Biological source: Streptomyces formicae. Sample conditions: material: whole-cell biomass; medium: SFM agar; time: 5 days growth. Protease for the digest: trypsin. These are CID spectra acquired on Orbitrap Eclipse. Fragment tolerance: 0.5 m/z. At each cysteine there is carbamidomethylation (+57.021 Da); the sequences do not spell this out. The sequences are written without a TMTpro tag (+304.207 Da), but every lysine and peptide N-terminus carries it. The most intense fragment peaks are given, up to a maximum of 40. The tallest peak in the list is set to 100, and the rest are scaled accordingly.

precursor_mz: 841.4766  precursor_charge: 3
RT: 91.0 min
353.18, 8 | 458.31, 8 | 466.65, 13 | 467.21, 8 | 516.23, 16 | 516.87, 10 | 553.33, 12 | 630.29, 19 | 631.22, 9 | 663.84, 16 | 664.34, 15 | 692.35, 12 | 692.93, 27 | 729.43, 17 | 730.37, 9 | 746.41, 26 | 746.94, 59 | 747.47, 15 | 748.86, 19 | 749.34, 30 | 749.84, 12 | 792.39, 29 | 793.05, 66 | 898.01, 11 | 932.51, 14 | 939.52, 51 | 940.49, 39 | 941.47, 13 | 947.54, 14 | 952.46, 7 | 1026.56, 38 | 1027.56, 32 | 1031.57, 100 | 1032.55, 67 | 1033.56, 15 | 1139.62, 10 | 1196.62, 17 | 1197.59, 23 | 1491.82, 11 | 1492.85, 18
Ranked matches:
#1 EAIADAGVPVVGLSPIVGDSPVR [0.90]
Cleavages seen: 9 of 22; Protein: Phosphoenolpyruvate transferase (fbiA, A0A291Q951); Order taken from the database: E1-G7, P9-V11, P15-I16, G18-D19, S20-R23
Ion assignments: 458.31 y4, 630.29 y6, 729.43 y7, 939.52 y9, 1026.56 y10, 1139.62 y11, 1196.62 y12, 1491.82 y15, 746.41 y15 2+, 932.51 b7, 467.21 b7 2+, 1031.57 b8, 663.84 b11 2+, 692.35 b12 2+, 749.34 b13 2+, 792.39 b14 2+, 898.01 b16 2+, 947.54 b17 2+, 353.18 y3-H2O, 631.22 y6 iso1, 730.37 y7 iso1, 940.49 y9 iso1, 1032.55 b8 iso1